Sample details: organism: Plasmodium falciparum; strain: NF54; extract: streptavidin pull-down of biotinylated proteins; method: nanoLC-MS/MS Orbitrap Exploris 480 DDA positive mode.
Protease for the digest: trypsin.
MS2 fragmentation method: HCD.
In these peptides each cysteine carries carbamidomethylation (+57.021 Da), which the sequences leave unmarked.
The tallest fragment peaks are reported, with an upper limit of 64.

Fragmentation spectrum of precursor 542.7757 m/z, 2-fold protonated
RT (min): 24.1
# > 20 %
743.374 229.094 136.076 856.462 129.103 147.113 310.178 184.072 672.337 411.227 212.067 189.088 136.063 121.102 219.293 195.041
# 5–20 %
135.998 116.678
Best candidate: NNLANFTYK (99%)
Modifications: none
Elemental formula: C49H73N13O15
Monoisotopic mass: 1083.5349 Da
Matched intensity: 74%
Backbone bonds with an ion: 6 of 8
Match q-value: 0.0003
Measured neutral mass: 1083.537 Da
Identified fragments: y6 at 743.374, b2 at 229.094, imm. Y at 136.076, y7 at 856.462, y1-H2O at 129.103, y1 at 147.113, y2 at 310.178, y5 at 672.337, y3 at 411.227, b2-NH3 at 212.067